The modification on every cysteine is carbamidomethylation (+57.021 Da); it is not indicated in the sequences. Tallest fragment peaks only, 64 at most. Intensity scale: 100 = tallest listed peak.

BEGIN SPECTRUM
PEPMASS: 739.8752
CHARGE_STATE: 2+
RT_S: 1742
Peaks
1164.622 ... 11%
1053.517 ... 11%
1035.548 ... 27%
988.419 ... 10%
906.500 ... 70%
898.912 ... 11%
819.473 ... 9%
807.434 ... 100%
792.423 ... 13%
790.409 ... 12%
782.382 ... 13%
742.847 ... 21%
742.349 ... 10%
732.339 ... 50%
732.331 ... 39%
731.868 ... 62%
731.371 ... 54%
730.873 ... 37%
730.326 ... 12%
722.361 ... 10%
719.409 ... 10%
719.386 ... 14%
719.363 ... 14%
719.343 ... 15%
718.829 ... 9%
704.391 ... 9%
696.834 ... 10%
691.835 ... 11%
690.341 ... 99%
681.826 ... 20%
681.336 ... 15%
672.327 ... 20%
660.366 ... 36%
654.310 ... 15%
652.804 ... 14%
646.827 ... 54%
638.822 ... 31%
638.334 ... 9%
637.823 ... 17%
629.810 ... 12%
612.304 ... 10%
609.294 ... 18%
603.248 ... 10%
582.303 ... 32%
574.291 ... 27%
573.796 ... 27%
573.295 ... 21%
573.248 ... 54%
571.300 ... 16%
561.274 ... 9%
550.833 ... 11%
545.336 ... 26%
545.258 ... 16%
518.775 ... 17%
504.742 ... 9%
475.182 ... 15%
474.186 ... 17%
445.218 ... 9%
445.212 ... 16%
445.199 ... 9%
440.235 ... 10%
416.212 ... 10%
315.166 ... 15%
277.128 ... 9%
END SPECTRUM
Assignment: VSEQEVFDEIKR [99%]
Calculated monoisotopic mass: 1477.7413 Da
Bond coverage: 8 of 11
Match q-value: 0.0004
Measured neutral mass: 1477.736 Da
Annotated peaks:
545.258	a5
545.336	y4
573.248	b5
573.295	y9-H2O^2
573.796	y9-NH3^2
582.303	y9^2
637.823	y10-H2O^2
646.827	y10^2
654.310	b6-H2O
660.366	y5
681.336	y11-H2O^2
681.826	y11-NH3^2
690.341	y11^2
730.873	precursor-H2O^2
731.371	precursor-NH3^2
731.868	precursor-NH3^2 M+1
790.409	y6-NH3
807.434	y6
906.500	y7
1035.548	y8

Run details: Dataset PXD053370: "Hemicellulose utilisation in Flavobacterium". The sample originates from Flavobacterium sp. F52. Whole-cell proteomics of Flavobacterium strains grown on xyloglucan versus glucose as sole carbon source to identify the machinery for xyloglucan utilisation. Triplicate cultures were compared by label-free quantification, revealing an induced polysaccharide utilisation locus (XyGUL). The sample was digested using trypsin. Run on Orbitrap Fusion.